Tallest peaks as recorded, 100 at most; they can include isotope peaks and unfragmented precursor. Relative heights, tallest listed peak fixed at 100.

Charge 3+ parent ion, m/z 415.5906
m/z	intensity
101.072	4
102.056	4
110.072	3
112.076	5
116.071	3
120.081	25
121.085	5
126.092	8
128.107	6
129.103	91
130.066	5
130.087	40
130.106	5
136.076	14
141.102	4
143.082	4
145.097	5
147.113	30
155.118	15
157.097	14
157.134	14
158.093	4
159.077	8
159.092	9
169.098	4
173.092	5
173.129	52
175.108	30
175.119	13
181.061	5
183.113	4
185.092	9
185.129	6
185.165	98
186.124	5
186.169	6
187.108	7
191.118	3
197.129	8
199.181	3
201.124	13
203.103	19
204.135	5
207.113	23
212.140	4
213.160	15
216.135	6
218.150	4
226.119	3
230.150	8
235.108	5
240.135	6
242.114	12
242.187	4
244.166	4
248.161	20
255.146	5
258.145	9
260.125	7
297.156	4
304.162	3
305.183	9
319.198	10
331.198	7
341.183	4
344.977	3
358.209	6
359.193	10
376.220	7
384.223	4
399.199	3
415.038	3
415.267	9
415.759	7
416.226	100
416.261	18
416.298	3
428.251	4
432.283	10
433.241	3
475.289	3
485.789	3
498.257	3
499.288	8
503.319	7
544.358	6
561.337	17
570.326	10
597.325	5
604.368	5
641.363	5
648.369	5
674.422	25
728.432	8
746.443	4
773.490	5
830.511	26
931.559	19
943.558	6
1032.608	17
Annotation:
y1: 147.113
y2: 248.161
y3: 376.220
y4: 561.337
y5: 674.422
y6: 773.490
y7: 830.511
y8: 931.559
y9: 1032.608
b2: 213.160
y1-H2O: 129.103
y1-NH3: 130.087
y2-H2O: 230.150
y2-NH3 2+: 116.071
y3-H2O: 358.209
y3-NH3: 359.193
a2: 185.165
internal-TGV-H2O: 240.135
internal-TTG-H2O: 242.114
internal-TGV: 258.145
internal-TTG: 260.125
imm Q: 101.072
y1-H2O M+1: 130.106
a2 M+1: 186.169
Suggested sequence: LVTTGVLK(cam)QTK
Conf.: medium

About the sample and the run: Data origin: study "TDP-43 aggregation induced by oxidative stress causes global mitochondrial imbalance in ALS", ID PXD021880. organism=Mus musculus. Digestion was done with trypsin. Recorded on Q Exactive HF. Multiply charged fragments may be listed at their singly charged m/z, since the data were charge-deconvoluted.